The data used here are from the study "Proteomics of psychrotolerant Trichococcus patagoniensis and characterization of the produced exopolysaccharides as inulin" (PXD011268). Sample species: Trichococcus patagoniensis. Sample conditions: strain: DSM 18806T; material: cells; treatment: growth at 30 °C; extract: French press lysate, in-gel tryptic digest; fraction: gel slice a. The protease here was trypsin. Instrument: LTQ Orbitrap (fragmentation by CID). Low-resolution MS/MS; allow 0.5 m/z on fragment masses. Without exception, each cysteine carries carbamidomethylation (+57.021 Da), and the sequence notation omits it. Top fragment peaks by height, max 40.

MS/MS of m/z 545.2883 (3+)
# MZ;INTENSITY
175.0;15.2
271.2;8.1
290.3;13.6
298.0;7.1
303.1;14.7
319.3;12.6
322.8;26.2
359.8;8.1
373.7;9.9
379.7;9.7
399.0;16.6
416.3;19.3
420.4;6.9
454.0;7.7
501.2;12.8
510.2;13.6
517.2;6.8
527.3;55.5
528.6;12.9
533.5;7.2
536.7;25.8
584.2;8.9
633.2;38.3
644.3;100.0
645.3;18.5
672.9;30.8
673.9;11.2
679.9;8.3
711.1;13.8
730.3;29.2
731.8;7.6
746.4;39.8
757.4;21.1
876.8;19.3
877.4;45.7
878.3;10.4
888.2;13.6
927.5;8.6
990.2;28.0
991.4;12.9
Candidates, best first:
1) GRAGGYAIMLPKEDR 0.99
Modified residues: none
Molecular formula: C70H116N22O21S
Monoisotopic mass: 1632.8406 Da
Matched intensity: 60%
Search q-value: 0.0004
Protein's organism: Trichococcus patagoniensis
Observed mass: 1632.843 Da
Stretches of unproven order: G1-R2, A3-G5, P11-E13
Peak labels:
175.0: y1
290.3: y2
644.3: y5
322.8: y5^2
757.4: y6
501.2: y8^2
536.7: y9^2
711.1: y13^2
399.0: b5
633.2: b7
746.4: b8
373.7: b8^2
877.4: b9
672.9: b13^2
730.3: b14^2
645.3: y5 M+1
878.3: b9 M+1